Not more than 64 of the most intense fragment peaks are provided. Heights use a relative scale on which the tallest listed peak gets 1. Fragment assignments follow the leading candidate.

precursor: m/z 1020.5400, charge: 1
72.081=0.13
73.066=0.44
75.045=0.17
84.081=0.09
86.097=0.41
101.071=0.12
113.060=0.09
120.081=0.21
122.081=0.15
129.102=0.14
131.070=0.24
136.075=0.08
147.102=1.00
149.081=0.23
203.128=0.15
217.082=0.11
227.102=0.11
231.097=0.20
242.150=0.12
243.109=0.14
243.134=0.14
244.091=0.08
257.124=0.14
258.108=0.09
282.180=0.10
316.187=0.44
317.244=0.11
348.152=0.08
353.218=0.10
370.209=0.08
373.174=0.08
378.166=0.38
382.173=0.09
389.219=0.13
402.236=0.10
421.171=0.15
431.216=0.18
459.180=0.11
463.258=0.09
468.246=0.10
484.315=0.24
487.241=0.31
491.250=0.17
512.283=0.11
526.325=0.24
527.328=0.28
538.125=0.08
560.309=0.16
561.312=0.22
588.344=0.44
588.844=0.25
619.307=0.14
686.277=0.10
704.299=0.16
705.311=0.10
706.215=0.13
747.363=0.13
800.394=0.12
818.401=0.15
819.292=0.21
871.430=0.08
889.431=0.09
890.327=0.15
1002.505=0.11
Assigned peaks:
y4	402.236
b2	231.097
b3	378.166
b4	491.250
b5	619.307
b6	747.363
b7	818.401
b8	889.431
b7-18	800.394
b8-18	871.430
immonium L/I	86.097
immonium Q	101.071
immonium F	120.081
Call: TEFLQQAAL
Probability correct: 99%
Competing matches: none close
Formula: C46H73N11O15
Monoisotopic mass: 1019.5288 Da
From protein: Sorting nexin-14 (SNX14, Q9Y5W7)
Location: 215-223
Organism: Homo sapiens
Order not fixed by the main ion series: T1-E2

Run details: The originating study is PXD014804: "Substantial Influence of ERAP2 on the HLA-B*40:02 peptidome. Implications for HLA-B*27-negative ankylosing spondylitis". Species: Homo sapiens. Recorded for this sample: strain: HMy2.C1R transfected with HLA-B*40:02; material: B lymphoblastoid cells; extract: HLA class I-bound peptides (W6/32 immunoaffinity, acid elution). Enzyme: none (no digestion step). How were the spectra acquired? On Q Exactive, using HCD.